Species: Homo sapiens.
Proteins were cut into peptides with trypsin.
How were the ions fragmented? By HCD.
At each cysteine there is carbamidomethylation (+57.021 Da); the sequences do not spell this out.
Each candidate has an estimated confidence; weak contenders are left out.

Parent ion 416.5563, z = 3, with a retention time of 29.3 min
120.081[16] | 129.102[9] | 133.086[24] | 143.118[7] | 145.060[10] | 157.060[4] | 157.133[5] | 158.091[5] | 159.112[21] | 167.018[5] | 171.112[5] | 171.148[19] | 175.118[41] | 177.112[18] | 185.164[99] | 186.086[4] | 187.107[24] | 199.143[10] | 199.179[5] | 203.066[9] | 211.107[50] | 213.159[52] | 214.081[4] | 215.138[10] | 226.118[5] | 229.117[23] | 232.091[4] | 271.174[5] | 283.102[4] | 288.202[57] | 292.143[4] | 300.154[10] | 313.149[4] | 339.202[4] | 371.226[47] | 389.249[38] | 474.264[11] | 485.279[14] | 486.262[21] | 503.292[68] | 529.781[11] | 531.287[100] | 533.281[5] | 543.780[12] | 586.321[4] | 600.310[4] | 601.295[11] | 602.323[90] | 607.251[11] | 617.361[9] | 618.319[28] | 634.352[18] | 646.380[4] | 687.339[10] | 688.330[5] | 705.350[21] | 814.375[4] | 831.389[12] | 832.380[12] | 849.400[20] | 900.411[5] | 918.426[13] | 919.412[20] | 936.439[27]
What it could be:
1. LVVSGSSDNTIR | confident
Mods: none
Molecular formula: C51H90N16O20
Error: -3.7 ppm
Matched intensity: 56%
Backbone bonds with an ion: 9 of 11
Precursor neutral mass: 1246.647 Da
Residues whose order the peaks leave open: L1-V2, G5-S6
What each peak is: [(145.06, "internal SG"), (158.09, "y1-NH3"), (159.11, "internal VS-CO"), (171.15, "internal VV-CO"), (175.12, "y1"), (185.16, "a2"), (187.11, "internal VS"), (199.14, "internal VV"), (203.07, "internal SD"), (213.16, "b2"), (214.08, "internal SGS-H2O"), (215.14, "internal TI"), (232.09, "internal SGS"), (271.17, "y2-NH3"), (288.20, "y2"), (389.25, "y3"), (485.28, "y4-H2O"), (486.26, "y4-NH3"), (503.29, "y4"), (600.31, "y5-H2O"), (601.30, "y5-NH3"), (618.32, "y5"), (687.34, "y6-H2O"), (688.33, "y6-NH3"), (705.35, "y6"), (831.39, "y8-H2O"), (832.38, "y8-NH3"), (849.40, "y8"), (918.43, "y9-H2O"), (919.41, "y9-NH3"), (936.44, "y9")]